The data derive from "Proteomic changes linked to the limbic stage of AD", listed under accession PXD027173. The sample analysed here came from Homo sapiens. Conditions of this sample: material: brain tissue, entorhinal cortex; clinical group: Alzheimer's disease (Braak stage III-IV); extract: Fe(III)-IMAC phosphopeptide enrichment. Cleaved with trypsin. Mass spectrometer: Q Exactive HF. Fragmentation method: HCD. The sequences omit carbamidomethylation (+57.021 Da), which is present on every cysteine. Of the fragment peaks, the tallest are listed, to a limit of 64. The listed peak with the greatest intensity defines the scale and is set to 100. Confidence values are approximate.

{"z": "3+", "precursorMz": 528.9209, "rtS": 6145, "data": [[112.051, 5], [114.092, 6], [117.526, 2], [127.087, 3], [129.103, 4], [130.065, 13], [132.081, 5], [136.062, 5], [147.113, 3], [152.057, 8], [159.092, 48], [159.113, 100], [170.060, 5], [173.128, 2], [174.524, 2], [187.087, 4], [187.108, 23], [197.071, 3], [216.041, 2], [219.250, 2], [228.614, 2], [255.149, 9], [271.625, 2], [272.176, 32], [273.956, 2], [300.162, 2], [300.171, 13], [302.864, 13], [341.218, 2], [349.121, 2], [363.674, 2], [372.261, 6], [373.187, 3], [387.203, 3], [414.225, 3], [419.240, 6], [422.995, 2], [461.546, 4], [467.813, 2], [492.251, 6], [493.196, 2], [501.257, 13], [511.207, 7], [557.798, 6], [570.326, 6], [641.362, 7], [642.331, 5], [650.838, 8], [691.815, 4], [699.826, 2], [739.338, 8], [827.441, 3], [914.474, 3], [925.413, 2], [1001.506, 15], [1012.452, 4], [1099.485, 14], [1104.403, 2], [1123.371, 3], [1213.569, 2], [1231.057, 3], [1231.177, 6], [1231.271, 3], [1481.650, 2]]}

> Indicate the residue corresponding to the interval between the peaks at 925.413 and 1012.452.
A gap of 87.039 fits serine (S), residue mass 87.032.

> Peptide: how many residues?
13 amino acid residues.

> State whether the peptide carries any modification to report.
Yes. To be listed: phosphorylation on S10.

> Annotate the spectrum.
147.113 y1+, 372.261 y3+, 739.338 y6+, 925.413 y7+, 1012.452 y8+, 1099.485 y9+, 699.826 y11++, 187.108 b2+, 373.187 b3+, 129.103 y1-H2O+, 570.326 y5-H3PO4+, 641.362 y6-H3PO4+, 827.441 y7-H3PO4+, 414.225 y7-H3PO4++, 914.474 y8-H3PO4+, 1001.506 y9-H3PO4+, 501.257 y9-H3PO4++, 557.798 y10-H3PO4++, 650.838 y11-H3PO4++, 642.331 b6-H2O+, 159.113 a2+, 272.176 internal-WL-CO, 300.171 internal-WL, 387.203 internal-WLS, 159.092 imm W

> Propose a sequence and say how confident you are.
  SVWLSSWAES(+79.97)PKK [confident]